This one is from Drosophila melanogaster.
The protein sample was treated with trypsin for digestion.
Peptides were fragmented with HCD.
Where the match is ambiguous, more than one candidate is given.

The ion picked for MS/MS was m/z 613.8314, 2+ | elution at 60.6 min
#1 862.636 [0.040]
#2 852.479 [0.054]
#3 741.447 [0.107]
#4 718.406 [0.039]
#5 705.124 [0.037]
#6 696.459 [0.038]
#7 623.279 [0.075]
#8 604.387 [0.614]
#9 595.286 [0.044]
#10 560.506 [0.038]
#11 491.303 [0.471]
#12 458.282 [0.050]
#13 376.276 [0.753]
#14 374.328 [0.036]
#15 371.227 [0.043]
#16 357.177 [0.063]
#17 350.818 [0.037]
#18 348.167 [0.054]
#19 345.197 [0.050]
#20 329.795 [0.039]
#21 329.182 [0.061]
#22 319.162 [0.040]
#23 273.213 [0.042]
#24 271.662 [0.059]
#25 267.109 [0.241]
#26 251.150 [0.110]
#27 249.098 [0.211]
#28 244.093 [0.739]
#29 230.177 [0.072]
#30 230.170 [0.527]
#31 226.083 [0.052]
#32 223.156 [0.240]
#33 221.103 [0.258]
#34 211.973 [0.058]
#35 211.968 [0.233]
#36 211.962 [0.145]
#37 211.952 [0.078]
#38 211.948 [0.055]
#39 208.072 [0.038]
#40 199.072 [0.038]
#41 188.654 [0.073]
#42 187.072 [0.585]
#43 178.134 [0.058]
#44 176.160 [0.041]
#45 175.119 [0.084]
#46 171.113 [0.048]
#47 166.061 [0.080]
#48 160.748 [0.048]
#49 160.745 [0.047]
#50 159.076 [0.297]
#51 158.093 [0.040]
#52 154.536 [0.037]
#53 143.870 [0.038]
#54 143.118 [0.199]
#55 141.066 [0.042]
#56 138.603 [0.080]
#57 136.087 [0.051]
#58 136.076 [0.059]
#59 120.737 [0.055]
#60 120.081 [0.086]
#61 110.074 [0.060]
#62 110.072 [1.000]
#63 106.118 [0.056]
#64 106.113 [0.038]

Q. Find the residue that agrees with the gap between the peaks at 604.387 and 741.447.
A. The residue mass of histidine (H) is 137.059, which matches the gap of 137.060.

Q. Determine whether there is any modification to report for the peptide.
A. Yes, it carries a TMT 6/10/11-plex tag on K9.

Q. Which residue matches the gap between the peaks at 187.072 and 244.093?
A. gap=57.021; residue=glycine (G); residue mass=57.021

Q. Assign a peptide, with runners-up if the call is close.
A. DAGLEHLDK[+229.1629]
Probability correct: 0.99

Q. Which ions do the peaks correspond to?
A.
mz,ion
110.072,imm. H
143.118,int GL-CO
159.076,a2
171.113,int GL
187.072,b2
223.156,int HL-CO
226.083,b3-H2O
230.170,whole tag
244.093,b3
249.098,int EH-H2O
251.150,int HL
267.109,int EH
329.182,a4
357.177,b4
371.227,y4++
376.276,y1
491.303,y2
595.286,a6
604.387,y3
623.279,b6
741.447,y4
852.479,y5-H2O